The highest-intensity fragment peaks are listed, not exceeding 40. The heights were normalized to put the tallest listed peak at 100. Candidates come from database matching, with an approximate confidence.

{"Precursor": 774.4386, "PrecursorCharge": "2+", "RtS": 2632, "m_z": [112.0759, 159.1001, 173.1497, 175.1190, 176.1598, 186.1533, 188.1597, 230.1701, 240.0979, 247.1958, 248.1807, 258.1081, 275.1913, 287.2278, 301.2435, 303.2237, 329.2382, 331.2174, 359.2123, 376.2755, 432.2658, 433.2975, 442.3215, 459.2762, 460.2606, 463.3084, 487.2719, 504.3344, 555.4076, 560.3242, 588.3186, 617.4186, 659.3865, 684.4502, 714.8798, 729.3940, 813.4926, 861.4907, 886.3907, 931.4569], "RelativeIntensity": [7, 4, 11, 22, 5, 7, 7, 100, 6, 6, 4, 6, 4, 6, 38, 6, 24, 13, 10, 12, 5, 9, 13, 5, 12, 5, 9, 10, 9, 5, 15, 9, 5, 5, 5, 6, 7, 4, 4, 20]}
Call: [TMT6plex]-TEQVEDIAGK[TMT6plex] [almost certain]
PTMs: a TMT 6/10/11-plex tag on the N-terminus and a TMT 6/10/11-plex tag on K10; Share of listed intensity explained: 48%; Backbone bonds with an ion: 8 of 9; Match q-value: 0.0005; Protein's organism: Pisum sativum
Annotated peaks: 376.2755 y1+, 433.2975 y2+, 504.3344 y3+, 617.4186 y4+, 861.4907 y6+, 331.2174 b1+, 460.2606 b2+, 588.3186 b3+, 931.4569 b6+, 303.2237 a1+, 432.2658 a2+, 560.3242 a3+, 230.1701 tag ion

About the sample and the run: Sample: Lathyrus oleraceus subsp. oleraceus. Recorded for this sample: material: seed protein isolate. The digesting enzyme was trypsin. Run on Q Exactive, fragmented with HCD.